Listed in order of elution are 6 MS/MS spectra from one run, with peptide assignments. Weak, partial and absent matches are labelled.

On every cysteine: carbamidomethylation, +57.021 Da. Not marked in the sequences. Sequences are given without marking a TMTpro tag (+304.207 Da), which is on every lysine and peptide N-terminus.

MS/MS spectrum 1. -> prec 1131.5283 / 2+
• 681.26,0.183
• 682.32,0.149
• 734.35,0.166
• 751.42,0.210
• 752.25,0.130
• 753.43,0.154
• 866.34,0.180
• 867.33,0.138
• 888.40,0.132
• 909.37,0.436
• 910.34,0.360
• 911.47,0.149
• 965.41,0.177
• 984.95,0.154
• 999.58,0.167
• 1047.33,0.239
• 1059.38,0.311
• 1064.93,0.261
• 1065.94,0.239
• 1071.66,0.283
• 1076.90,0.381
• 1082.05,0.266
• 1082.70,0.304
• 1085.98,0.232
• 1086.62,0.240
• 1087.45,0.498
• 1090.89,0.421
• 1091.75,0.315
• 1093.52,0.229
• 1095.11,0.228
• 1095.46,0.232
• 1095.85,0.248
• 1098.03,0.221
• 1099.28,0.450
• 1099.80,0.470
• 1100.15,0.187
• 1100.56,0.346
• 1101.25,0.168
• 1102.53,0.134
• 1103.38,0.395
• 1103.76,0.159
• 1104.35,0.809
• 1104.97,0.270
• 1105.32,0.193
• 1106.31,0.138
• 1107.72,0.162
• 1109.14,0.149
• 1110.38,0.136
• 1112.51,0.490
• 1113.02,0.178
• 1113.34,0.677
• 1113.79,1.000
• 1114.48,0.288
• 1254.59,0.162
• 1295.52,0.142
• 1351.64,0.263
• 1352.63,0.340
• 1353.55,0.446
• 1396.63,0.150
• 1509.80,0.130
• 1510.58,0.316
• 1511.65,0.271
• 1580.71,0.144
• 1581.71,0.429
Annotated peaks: y4 751.42, y5 866.34, y6 965.41, y8 1254.59, y9 1351.64, b3 681.26, b5 909.37, b8 1295.52, b10 1509.80, y4-NH3 734.35, y4 M+1 752.25
Best hit: CTDNNPCEVDENGK as its M+2 isotope
Assignment confidence: likely

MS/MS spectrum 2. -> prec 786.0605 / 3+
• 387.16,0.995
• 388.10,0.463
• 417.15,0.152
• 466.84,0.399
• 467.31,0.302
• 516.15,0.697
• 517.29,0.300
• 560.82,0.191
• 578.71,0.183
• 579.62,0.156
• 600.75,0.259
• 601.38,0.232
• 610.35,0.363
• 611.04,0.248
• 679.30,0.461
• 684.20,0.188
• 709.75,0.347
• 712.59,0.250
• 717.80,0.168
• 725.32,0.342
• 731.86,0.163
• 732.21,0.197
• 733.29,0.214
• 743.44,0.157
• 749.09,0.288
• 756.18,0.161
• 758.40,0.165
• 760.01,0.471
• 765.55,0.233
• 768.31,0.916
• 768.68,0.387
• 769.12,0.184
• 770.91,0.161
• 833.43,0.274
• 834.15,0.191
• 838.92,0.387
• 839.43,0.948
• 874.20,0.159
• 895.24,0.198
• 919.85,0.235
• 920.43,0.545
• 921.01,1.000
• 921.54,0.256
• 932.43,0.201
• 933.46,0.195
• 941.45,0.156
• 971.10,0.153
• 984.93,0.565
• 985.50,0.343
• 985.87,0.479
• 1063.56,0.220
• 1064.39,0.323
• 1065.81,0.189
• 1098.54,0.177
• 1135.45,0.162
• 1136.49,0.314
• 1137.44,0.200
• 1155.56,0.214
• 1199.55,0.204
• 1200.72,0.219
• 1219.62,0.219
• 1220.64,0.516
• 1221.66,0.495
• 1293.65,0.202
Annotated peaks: y3 387.16, y4 516.15, y5 679.30, y9 1135.45, b6 833.43, b7 932.43, b8 1063.56, b9^2 560.82, b10 1219.62, b10^2 610.35, b12^2 731.86, b14^2 838.92, b15^2 920.43, b16^2 984.93, b4-H2O or b10-H2O^2 601.38, y4 M+1 517.29
Best hit: GADATIVMGVNQDVYEPDR as its M+2 isotope
Assignment confidence: likely
Lower-ranked matches: GADATIVMGVN(deam)QDVYEPDR as its M+1 isotope (long shot)
Deamidation and a 13C precursor both add about 1 Da.
Protein: NAD-dependent glyceraldehyde-3-phosphate dehydrogenase (KY5_7208, A0A291QL37); Species: Streptomyces formicae

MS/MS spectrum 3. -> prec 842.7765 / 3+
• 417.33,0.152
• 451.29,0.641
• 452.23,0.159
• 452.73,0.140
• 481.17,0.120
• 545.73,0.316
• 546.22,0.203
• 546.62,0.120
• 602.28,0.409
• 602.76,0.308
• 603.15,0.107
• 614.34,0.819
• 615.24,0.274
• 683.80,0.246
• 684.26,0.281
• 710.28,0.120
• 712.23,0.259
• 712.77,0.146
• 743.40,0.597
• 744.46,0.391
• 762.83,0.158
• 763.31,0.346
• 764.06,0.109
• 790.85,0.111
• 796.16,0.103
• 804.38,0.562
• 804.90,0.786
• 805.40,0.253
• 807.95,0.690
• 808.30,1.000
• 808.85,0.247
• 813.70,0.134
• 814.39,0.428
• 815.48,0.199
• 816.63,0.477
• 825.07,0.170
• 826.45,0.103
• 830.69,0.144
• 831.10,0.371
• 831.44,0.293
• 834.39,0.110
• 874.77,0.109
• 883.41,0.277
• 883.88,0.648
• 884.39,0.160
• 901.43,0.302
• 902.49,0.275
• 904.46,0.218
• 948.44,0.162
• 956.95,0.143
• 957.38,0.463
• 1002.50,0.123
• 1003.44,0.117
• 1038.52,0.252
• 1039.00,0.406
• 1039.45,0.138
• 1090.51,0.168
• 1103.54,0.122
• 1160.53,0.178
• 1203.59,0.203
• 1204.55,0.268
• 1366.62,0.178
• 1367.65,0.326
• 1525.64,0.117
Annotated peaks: y1 451.29, y2 614.34, y3 743.40, y4 814.39, y5 901.43, y6 1002.50, y7 1103.54, y8 1160.53, b6^2 417.33, b7 904.46, b9 1090.51, b9^2 545.73, b10 1203.59, b10^2 602.28, b11 1366.62, b11^2 683.80, b12^2 712.23, b13^2 763.31, b14^2 813.70, b17^2 957.38, b18^2 1039.00, b14-H2O^2 804.38, y1 M+1 452.23, y2 M+1 615.24
Best hit: N(deam)GTLAAAGELYGTTSAEYK
Assignment confidence: likely

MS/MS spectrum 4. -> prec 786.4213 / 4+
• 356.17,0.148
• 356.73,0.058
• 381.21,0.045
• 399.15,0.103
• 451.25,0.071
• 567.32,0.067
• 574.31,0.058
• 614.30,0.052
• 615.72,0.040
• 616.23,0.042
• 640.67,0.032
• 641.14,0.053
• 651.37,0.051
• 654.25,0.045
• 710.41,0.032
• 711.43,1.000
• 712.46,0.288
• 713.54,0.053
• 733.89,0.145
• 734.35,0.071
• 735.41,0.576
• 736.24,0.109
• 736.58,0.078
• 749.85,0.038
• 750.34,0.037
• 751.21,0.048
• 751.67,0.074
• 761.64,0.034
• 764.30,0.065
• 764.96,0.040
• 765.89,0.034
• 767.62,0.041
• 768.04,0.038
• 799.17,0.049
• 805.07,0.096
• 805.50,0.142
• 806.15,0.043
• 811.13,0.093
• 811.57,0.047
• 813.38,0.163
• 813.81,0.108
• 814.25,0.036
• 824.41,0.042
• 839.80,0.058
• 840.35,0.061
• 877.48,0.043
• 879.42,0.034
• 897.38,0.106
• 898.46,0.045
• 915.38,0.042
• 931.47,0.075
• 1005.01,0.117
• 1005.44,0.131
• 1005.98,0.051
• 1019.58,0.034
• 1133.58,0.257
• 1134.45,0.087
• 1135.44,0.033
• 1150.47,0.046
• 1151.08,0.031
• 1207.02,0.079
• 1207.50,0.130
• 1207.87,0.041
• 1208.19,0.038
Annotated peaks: y1 451.25, y2 614.30, y3 711.43, y3^2 356.17, y4 824.41, y11^2 813.38, y12^2 877.48, y15^2 1005.44, b4 735.41, b6 931.47, b8 1133.58, y3 M+1 712.46, b4 M+1 736.24, b8 M+1 1134.45
Best hit: TETVPVSDPASQPQWTSTTLPYK as its M+1 isotope
Assignment confidence: very likely
Mods: only the fixed ones; Calculated mass: 3140.6527 Da; Bond coverage: 9 of 22; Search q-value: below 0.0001; Protein: Putative secreted protein (KY5_2480, A0A291Q7H2); Species: Streptomyces formicae; Order not shown by the fragments: T1-V4, P5-V6, S7-D8, P9-S11, P13-T19

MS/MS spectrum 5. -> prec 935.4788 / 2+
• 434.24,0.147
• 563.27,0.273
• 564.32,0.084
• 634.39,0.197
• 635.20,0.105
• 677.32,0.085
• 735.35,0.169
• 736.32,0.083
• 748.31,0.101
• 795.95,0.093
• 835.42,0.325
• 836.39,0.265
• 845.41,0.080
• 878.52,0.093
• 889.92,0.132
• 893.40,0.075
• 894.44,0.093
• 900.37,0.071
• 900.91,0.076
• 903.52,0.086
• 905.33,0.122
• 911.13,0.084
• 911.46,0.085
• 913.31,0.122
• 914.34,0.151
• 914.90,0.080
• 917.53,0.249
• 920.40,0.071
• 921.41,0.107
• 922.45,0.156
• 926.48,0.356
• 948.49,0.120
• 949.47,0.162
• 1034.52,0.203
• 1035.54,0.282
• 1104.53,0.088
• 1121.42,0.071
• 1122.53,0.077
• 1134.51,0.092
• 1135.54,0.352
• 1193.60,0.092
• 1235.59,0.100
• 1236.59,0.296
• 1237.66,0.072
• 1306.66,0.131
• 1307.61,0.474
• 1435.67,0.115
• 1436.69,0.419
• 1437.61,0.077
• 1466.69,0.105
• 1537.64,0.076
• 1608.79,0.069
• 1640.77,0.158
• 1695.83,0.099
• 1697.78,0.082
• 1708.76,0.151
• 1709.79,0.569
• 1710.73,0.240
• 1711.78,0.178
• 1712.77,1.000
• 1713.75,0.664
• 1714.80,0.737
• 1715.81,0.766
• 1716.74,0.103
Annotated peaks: y6 677.32, y7 748.31, y8 835.42, y9 948.49, y10 1134.51, y11 1235.59, y12 1306.66, y13 1435.67, b1 434.24, b2 563.27, b3 634.39, b4 735.35, b5 921.41, b6 1034.52, b7 1121.42, b5-H2O 903.52, a5 893.40, b2 M+1 564.32, b3 M+1 635.20, b4 M+1 736.32
Best hit: EEATWLSACLAASR as its M+1 isotope
Assignment confidence: near certain
Mods: only the fixed ones; Calculated mass: 1867.9423 Da; Bond coverage: 8 of 13; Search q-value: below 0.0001; Protein: Uncharacterized protein (KY5_4201, A0A291QBY1); Species: Streptomyces formicae; Order not shown by the fragments: C9-R14

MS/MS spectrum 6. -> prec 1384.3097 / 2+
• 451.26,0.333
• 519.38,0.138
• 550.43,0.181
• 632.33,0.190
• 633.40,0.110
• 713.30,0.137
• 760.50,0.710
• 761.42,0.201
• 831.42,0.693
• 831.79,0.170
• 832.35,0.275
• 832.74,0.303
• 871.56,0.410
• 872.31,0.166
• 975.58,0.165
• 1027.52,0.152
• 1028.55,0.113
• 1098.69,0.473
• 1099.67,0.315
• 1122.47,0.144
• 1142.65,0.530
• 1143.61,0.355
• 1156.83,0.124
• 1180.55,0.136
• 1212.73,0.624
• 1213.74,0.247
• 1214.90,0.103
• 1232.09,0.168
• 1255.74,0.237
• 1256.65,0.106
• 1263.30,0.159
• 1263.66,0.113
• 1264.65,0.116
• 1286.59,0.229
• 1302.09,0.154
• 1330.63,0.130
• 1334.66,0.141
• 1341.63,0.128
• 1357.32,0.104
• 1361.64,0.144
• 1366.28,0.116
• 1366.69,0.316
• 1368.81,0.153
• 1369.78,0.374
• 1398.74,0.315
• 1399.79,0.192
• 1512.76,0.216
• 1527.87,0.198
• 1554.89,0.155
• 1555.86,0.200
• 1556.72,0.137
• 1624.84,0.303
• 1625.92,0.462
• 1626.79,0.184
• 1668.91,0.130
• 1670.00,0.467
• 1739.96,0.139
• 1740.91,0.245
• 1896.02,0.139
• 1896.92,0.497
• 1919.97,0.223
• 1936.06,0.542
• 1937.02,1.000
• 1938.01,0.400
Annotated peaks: y1 451.26, y2 550.43, y3 713.30, y5 871.56, y8 1098.69, y9 1212.73, y10 1398.74, y12 1624.84, y13 1739.96, y15 1936.06, b2 519.38, b3 632.33, b4 760.50, b5 831.42, b7 1027.52, b8 1142.65, b9 1255.74, b10 1368.81, b11 1554.89, b12 1668.91, b15 1896.02, b4 M+1 761.42, b7 M+1 1028.55, y8 M+1 1099.67, b8 M+1 1143.61, y9 M+1 1213.74, b9 M+1 1256.65, y10 M+1 1399.79
Best hit: TILQAPVDLLWNGGIGTYVK as its M+1 isotope
Assignment confidence: very likely
Lower-ranked matches: TILQAPVDLLWN(deam)GGIGTYVK (long shot)
Deamidation and a 13C precursor both add about 1 Da.
Mods: only the fixed ones; Calculated mass: 2765.5977 Da; Bond coverage: 14 of 19; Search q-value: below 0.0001; Protein: NAD-specific glutamate dehydrogenase, large form (KY5_3163c, A0A291Q8Z4); Species: Streptomyces formicae; Order not shown by the fragments: T1-I2, P6-V7, G13-I15, G16-T17

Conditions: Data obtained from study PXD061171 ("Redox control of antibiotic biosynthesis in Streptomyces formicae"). Organism(s): Streptomyces formicae. The protein sample was treated with trypsin for digestion. Note that the data were acquired on Orbitrap Eclipse with CID fragmentation. Fragment m/z values are accurate only to about 0.5.